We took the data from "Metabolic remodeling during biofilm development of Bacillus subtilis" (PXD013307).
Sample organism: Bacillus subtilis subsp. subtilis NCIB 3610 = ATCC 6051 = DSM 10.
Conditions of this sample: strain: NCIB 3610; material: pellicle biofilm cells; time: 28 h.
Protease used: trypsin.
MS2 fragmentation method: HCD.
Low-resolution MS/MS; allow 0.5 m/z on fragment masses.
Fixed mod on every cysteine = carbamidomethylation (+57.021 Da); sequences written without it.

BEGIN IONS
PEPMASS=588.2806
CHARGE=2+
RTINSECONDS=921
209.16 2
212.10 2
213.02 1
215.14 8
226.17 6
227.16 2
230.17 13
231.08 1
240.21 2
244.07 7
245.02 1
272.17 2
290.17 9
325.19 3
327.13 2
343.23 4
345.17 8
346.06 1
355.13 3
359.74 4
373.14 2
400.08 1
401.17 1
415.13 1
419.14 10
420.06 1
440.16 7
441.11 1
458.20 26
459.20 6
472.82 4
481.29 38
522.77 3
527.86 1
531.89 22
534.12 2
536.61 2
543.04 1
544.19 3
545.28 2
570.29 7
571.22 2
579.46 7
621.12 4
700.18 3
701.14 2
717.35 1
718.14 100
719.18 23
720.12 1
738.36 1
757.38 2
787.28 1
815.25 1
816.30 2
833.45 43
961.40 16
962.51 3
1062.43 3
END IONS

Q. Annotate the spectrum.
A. y2 (290.17) | y3 (419.14) | y4 (534.12) | y5 (621.12) | y6 (718.14) | y6 2+ (359.74) | y7 (833.45) | y8 (961.40) | y8 2+ (481.29) | y9 (1062.43) | y9 2+ (531.89) | b2 (215.14) | b3 (343.23) | b4 (458.20) | b7 (757.38) | y2-H2O (272.17) | y6-H2O (700.18) | y9-H2O 2+ (522.77) | b3-H2O (325.19) | b4-H2O (440.16) | precursor-H2O 2+ (579.46) | y3 isotope (420.06) | b4 isotope (459.20) | y6 isotope (719.18) | y8 isotope (962.51)

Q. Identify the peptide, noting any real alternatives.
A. LTKDPSDEDR
ID confidence: very high, 99%
Alternative assignments: none found

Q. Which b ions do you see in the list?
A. b2, b3, b4 and b7.

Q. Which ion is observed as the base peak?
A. Ion y6 is the peak at m/z 718.14: the last 6 residues (PSDEDR), charge 1+.

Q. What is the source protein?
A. Flotillin-like protein FloA (floA, P54466), residues 320 to 329.

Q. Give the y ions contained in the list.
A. y2, y3, y4, y5, y6, y7, y8 and y9.